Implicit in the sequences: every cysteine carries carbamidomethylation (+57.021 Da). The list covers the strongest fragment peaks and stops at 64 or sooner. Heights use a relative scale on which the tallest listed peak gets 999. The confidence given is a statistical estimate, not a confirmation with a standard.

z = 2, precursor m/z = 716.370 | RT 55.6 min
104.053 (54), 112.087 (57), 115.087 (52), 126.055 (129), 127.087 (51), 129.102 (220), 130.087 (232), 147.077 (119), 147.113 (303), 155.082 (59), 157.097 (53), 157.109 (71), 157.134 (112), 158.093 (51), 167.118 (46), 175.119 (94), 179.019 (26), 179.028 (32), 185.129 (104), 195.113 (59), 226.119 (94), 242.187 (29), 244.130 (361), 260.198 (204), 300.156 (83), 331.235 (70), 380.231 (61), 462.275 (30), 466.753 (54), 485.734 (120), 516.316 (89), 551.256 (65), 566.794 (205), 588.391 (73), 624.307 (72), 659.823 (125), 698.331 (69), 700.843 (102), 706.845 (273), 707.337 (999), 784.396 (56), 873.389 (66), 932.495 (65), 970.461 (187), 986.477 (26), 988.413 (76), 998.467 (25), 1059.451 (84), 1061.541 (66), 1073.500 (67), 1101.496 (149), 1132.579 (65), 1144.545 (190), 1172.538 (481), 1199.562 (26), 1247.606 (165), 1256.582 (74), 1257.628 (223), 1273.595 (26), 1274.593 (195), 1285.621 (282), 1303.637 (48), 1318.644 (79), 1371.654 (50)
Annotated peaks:
147.113 y1
260.198 y2
331.235 y3
462.275 y4
932.495 y8
466.753 y8²⁺
1061.541 y9
1132.579 y10
566.794 y10²⁺
1247.606 y11
624.307 y11²⁺
1318.644 y12
659.823 y12²⁺
185.129 b2
300.156 b3
784.396 b7
970.461 b9
485.734 b9²⁺
1101.496 b10
551.256 b10²⁺
1172.538 b11
1285.621 b12
129.102 y1-H2O
130.087 y1-NH3
242.187 y2-H2O
167.118 b2-H2O
157.134 a2
1073.500 a10
1144.545 a11
1257.628 a12
104.053 immonium M
112.087 immonium R-NH3
Candidates, best first:
#1 IADAEQRGEMALK | 99%
Molecular formula: C59H102N18O21S
Monoisotopic mass: 1430.7188 Da
Backbone bonds with an ion: 10 of 12
Observed mass: 1430.725 Da

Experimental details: Sample: Homo sapiens. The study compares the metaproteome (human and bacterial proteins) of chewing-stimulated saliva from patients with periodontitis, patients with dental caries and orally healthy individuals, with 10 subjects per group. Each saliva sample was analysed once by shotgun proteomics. Sample details: material: stimulated saliva; extract: LysC and trypsin digest; method: nano-LC C18 reversed phase, Q Exactive HF, top12 DDA HCD. The experiment used HCD for fragmentation.